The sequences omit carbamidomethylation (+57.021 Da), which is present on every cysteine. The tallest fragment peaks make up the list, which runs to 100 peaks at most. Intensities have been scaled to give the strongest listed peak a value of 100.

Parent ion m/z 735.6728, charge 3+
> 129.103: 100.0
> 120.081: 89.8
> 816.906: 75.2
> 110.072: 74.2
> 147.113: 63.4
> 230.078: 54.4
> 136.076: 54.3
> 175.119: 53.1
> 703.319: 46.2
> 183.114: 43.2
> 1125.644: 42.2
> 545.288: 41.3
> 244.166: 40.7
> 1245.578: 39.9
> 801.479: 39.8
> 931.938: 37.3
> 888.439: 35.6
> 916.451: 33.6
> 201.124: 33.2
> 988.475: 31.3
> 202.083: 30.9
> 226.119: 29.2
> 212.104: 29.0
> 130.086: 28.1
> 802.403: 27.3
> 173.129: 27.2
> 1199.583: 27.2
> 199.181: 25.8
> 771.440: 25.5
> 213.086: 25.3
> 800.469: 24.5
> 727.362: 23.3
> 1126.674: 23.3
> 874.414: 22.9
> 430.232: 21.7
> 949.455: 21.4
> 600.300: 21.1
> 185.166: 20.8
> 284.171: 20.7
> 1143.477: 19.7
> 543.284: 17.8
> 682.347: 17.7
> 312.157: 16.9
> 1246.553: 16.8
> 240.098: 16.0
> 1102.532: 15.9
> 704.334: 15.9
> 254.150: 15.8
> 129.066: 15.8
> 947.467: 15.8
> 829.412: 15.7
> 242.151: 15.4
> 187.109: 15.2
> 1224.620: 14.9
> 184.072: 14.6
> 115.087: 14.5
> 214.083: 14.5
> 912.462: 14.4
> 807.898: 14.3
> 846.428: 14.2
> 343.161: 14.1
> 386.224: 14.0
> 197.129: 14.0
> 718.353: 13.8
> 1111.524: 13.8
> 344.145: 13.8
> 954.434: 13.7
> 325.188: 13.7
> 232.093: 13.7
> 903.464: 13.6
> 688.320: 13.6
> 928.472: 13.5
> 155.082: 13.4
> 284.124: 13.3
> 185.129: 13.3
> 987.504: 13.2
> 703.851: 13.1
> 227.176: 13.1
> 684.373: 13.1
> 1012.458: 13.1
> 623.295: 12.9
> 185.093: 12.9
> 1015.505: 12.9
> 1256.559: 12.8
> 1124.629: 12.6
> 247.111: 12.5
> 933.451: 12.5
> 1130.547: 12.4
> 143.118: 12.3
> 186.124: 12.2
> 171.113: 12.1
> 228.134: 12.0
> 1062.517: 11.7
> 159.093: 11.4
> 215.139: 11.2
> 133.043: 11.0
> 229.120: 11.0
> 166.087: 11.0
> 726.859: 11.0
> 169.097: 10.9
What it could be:
1. NDLDDPERGMIFVCSATHK - 0.99
Molecular formula: C92H145N27O32S2 | Theoretical neutral mass: 2203.9990 Da | Share of listed intensity explained: 35% | Backbone bonds with an ion: 11 of 18 | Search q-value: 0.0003 | Neutral mass: 2203.997 Da | Order not shown by the fragments: N1-D2, P6-E7, R8-M10, F12-V13, S15-T17
Peak annotations:
110.072  Imm-H
120.081  Imm-F
129.103  y1-H2O+
130.086  y1-NH3+
133.043  Imm-C(cam)
147.113  y1+
202.083  a2+
230.078  b2+
284.171  y2+
343.161  b3+
344.145  int. DLD
543.284  y5+
703.319  y6+
703.851  y12++
807.898  y14-H2O++
816.906  y14++
874.414  y15++
931.938  y16++
949.455  y8+
988.475  y17++
1143.477  b10+
1256.559  b11+

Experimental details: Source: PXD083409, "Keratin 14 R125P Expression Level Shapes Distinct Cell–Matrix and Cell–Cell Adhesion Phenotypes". Organism: Homo sapiens. Conditions of this sample: material: integrin adhesion complexes from keratinocytes; time: 72 h culture; extract: DTBP-crosslinked integrin adhesion complex isolation, in-gel trypsin digestion. The proteins underwent trypsin digestion. The instrument used was Q Exactive HF.